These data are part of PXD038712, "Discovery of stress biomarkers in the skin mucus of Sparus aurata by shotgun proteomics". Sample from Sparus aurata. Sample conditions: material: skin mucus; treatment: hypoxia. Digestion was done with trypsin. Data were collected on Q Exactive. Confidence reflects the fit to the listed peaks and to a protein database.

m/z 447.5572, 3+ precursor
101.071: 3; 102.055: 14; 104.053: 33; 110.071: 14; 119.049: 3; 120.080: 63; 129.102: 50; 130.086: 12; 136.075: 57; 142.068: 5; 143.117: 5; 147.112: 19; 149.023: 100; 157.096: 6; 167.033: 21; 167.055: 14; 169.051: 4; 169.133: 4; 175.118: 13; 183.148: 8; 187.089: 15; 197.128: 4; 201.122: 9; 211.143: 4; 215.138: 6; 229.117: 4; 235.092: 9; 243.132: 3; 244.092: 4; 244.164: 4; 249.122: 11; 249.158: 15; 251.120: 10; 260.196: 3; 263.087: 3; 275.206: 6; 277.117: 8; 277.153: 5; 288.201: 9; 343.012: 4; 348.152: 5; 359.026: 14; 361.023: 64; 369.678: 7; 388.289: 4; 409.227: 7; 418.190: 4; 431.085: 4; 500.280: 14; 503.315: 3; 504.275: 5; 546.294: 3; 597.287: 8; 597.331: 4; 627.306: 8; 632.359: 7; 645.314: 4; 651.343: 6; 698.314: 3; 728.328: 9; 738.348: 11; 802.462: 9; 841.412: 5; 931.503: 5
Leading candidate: MMFEAVEDIKK (0.99)
Modifications: none | Precursor error: -1.4 ppm | Explained intensity: 30% | Cleavages seen: 8 of 10 | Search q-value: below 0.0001 | Protein: AU RNA binding protein/enoyl-CoA hydratase (AUH, A0A671Y2S1) | Position in protein: 100-110 | Taxon: Sparus aurata | Neutral mass: 1339.650 Da
Fragment ions: 102.055 is Imm-E; 104.053 is Imm-M; 120.080 is Imm-F; 129.102 is y1-H2O; 130.086 is y1-NH3; 147.112 is y1; 235.092 is a2; 263.087 is b2; 275.206 is y2; 348.152 is internal FEA; 388.289 is y3; 503.315 is y4; 632.359 is y5; 802.462 is y7; 931.503 is y8